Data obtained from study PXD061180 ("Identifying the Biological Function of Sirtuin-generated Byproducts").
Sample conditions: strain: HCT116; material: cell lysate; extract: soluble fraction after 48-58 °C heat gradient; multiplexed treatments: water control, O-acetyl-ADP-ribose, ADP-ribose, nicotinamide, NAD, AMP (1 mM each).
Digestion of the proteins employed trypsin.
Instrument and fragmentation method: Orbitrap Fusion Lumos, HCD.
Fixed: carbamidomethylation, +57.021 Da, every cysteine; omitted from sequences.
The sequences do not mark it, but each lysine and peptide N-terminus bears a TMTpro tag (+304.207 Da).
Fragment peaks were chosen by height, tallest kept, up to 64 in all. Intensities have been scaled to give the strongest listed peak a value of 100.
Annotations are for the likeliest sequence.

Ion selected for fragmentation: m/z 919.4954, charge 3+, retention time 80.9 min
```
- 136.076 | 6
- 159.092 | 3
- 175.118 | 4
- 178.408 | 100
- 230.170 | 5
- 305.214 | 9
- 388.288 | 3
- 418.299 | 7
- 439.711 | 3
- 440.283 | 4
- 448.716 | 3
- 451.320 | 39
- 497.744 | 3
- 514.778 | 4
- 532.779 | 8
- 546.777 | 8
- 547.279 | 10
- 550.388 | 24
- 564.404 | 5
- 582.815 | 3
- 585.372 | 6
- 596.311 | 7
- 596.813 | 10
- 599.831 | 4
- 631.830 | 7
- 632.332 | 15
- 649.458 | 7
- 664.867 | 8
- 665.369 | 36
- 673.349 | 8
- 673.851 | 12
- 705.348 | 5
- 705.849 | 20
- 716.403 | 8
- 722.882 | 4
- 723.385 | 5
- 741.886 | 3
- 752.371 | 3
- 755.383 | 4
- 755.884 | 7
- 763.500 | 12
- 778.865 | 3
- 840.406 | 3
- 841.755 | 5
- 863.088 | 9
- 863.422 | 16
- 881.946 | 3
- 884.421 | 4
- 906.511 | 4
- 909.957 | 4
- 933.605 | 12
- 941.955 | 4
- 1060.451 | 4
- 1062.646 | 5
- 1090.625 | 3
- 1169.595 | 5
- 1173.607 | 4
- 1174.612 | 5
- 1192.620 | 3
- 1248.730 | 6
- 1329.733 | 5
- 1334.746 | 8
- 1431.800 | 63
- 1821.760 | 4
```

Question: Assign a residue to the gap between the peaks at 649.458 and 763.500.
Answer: It works out to 114.042, which fits asparagine (N) (residue mass 114.043).

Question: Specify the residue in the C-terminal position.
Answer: Lysine, K.

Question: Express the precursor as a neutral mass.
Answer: Mass (neutral) 2755.464 Da, computed as (m/z − 1.00728) × 3.

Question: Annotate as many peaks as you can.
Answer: y1 451.320; y2 550.388; y3 649.458; y4 763.500; y6 933.605; y7 1062.646; y8 1248.730; b3 752.371; b5^2+ 448.716; b7^2+ 546.777; b8^2+ 596.311; b9^2+ 631.830; b10^2+ 705.348; b5-H2O^2+ 439.711; b8-H2O 1173.607; a1 440.283; imm(Y) 136.076; imm(W) 159.092; intact tag 305.214; b7^2+ isotope 547.279; b8^2+ isotope 596.813; b8-H2O isotope 1174.612

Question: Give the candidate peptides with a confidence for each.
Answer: YM[+15.9949]HSGPVVAM[+15.9949]VWEGLNVVK
Conf.: very high

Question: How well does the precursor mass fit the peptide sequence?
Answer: A theoretical m/z of 919.4968 puts the error at -1.6 ppm.

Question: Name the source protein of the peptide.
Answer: Nucleoside diphosphate kinase A (NME1, P15531), residues 67 to 85 (shared; other genes: 1).

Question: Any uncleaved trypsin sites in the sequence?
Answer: No.